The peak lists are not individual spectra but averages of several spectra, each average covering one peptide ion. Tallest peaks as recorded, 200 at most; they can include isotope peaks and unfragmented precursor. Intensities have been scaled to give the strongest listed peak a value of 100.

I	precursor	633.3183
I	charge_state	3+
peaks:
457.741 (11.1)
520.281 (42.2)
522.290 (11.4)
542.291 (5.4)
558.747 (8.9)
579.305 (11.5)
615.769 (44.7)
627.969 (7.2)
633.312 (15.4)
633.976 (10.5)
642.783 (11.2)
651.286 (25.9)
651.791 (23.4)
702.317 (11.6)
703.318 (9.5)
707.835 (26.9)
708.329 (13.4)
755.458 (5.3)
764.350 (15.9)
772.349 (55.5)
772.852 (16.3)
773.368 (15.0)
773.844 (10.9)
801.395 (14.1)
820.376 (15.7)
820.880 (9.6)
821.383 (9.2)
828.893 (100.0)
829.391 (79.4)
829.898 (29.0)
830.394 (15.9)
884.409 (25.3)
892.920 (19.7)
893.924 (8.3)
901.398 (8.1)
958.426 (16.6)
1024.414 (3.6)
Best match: LQLELANGTGHEDPTFR
Reliability: confident
Modified residues: none | Molecular formula: C82H128N24O28 | Share of listed intensity explained: 79% | Bonds covered: 11 of 16
Peak identities:
* 520.281 = y(4)
* 558.747 = y(10)^2
* 615.769 = y(11)^2
* 633.312 = precursor^3
* 642.783 = y(12)-NH3^2
* 651.286 = y(12)^2
* 651.791 = y(12)^2 iso1
* 707.835 = y(13)^2
* 708.329 = y(13)^2 iso1
* 764.350 = y(6)
* 772.349 = y(14)^2
* 772.852 = y(14)^2 iso1
* 820.376 = y(15)-NH3^2
* 820.880 = y(15)-NH3^2 iso1
* 821.383 = y(15)-NH3^2 iso2
* 828.893 = y(15)^2
* 829.391 = y(15)^2 iso1
* 829.898 = y(15)^2 iso2
* 830.394 = y(15)^2 iso3
* 892.920 = y(16)^2
* 901.398 = y(7)
* 958.426 = y(8)

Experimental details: The origin of the sample is Zea mays. Fragmentation: CID.